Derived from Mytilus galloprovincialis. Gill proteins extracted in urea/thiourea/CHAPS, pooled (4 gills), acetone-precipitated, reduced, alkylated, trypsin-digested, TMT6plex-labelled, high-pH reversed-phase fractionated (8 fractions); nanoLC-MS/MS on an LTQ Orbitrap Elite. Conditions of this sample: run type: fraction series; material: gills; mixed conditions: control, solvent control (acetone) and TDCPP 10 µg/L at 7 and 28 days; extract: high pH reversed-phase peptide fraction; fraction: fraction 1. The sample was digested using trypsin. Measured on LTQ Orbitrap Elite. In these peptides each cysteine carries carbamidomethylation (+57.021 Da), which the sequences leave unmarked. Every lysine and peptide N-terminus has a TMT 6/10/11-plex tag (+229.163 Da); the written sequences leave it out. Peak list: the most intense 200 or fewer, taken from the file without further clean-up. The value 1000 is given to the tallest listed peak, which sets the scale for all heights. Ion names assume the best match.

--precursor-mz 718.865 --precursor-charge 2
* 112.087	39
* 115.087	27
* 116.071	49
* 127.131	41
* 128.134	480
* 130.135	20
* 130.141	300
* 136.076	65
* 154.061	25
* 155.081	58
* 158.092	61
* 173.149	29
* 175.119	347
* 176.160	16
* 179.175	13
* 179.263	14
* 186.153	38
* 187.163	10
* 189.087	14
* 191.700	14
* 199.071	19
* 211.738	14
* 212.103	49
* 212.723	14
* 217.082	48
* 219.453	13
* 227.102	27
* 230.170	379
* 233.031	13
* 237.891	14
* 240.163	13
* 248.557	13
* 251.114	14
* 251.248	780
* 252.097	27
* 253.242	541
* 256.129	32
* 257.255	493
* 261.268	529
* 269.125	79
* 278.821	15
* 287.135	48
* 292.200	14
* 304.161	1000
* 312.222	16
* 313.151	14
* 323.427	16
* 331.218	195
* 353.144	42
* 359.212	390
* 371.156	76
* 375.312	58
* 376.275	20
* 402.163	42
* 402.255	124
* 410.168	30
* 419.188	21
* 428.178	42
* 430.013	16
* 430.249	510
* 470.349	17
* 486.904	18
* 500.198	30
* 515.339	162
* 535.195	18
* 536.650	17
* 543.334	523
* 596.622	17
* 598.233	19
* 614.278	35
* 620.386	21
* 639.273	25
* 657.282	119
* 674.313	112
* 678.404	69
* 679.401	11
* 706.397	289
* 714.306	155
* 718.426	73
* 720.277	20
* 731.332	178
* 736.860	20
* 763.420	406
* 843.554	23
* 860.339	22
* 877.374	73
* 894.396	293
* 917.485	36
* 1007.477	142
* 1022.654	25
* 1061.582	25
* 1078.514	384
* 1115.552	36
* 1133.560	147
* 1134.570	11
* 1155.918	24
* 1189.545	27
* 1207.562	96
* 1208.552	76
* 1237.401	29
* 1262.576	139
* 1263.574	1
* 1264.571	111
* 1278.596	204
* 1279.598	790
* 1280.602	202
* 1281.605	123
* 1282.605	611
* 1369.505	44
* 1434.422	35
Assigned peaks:
imm. R-NH3	112.087
tag reporter	127.131
tag reporter	128.134
tag reporter	130.135
tag reporter	130.141
imm. Y	136.076
int. GP	155.081
y1-NH3	158.092
y1	175.119
int. TD-CO	189.087
int. TD-H2O	199.071
int. GPG	212.103
int. TD	217.082
tag ion	230.170
int. PGT	256.129
y2-NH3	287.135
y2	304.161
int. GPGT	313.151
a1	331.218
b1	359.212
int. PGTD	371.156
y3-NH3	402.163
a2	402.255
y3	419.188
b2	430.249
int. PGTDE	500.198
a3	515.339
b3	543.334
y6-NH3	657.282
y6	674.313
a4	678.404
a4 M+1	679.401
b4	706.397
y7-NH3	714.306
y7	731.332
b5	763.420
y8-NH3	877.374
y8	894.396
b7	917.485
y9	1007.477
y10	1078.514
b9-H2O	1115.552
b9	1133.560
b9 M+1	1134.570
Suggested sequence: EAIYGPGTDER
Assignment confidence: 0.99
Mods: only the fixed ones
Chemical formula: C59[13C]4H98N15[15N]O22
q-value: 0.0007
Residues whose order the peaks leave open: P6-G7